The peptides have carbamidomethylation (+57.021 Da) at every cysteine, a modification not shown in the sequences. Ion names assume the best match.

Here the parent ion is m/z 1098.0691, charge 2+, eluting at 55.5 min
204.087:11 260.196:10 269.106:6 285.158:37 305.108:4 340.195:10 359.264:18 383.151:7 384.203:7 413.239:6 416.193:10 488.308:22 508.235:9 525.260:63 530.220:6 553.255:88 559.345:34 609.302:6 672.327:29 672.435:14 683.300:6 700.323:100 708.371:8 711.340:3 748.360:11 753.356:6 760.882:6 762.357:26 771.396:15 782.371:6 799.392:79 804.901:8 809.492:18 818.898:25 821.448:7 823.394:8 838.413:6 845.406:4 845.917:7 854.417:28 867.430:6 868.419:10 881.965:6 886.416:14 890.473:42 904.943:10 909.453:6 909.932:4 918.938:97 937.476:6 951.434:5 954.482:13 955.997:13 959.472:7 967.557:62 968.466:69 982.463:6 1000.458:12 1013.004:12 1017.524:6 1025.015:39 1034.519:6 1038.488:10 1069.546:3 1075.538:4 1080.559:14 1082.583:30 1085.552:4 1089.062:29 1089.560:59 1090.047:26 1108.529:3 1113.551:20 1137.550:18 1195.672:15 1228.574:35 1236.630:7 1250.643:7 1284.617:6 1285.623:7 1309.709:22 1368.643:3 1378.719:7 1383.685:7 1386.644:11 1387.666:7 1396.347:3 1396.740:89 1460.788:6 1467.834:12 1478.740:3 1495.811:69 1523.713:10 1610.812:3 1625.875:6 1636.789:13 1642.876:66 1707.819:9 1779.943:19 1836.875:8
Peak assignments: y2 +LK at 260.20; y3 +V at 359.26; y4 +E at 488.31; y5 +A at 559.35; y6 +L at 672.44; y7 +H at 809.49; y9 +GT at 967.56; y10 +D at 1082.58; y11 +I at 1195.67; y12 +N at 1309.71; y13 +S at 1396.74; y14 +V at 1495.81; y15 +F at 1642.88; y16 +H at 1779.94; y16 2+ at 890.47; y17 2+ +M at 956.00; y18 2+ +N at 1013.00; y19 2+ +L at 1069.55; b3 +GLN at 285.16; b4 +M at 416.19; b5 +H at 553.26; b6 +F at 700.32; b7 +V at 799.39; b8 +S at 886.42; b9 +N at 1000.46; b10 +I at 1113.55; b11 +D at 1228.57; b13 +GT at 1386.64; b14 +H at 1523.71; b14 2+ at 762.36; b15 +L at 1636.79; b15 2+ at 818.90; b16 +A at 1707.82; b16 2+ at 854.42; b17 +E at 1836.88; b17 2+ at 918.94; b18 2+ +V at 968.47; b19 2+ +L at 1025.02; y13-H2O at 1378.72; y15-NH3 at 1625.88; y16-NH3 2+ at 881.97; b6-NH3 at 683.30; b7-NH3 at 782.37; b8-H2O at 868.42; b9-H2O at 982.46; b13-H2O at 1368.64; b14-H2O 2+ at 753.36; b16-H2O 2+ at 845.41; b17-H2O 2+ at 909.93; b18-H2O 2+ at 959.47; a5 at 525.26; a6 at 672.33; a7 at 771.40; a10 at 1085.55; prec-H2O 2+ at 1089.06; prec-NH3 2+ at 1089.56; internal MH at 269.11; internal NMH at 383.15; internal HFV at 384.20; internal LAEV at 413.24; internal NMHF at 530.22
Candidate sequences:
#1 GLNMHFVSNIDGTHLAEVLK: 0.99
Modifications: none
Calculated monoisotopic mass: 2194.1205 Da
Backbone bonds with an ion: 18 of 19
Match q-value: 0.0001
Protein: Glucose-6-phosphate isomerase (PSYICH_LOCUS11552, A0A9P0D3Q4)
Location: 181-200
Protein's organism: Psylliodes chrysocephalus
Neutral mass: 2194.124 Da
Order not fixed by the main ion series: G12-T13

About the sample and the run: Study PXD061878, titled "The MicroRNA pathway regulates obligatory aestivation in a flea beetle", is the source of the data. The material is from Psylliodes chrysocephalus. Peptides were produced with trypsin as the protease. Mass spectrometer Q Exactive, fragmentation HCD.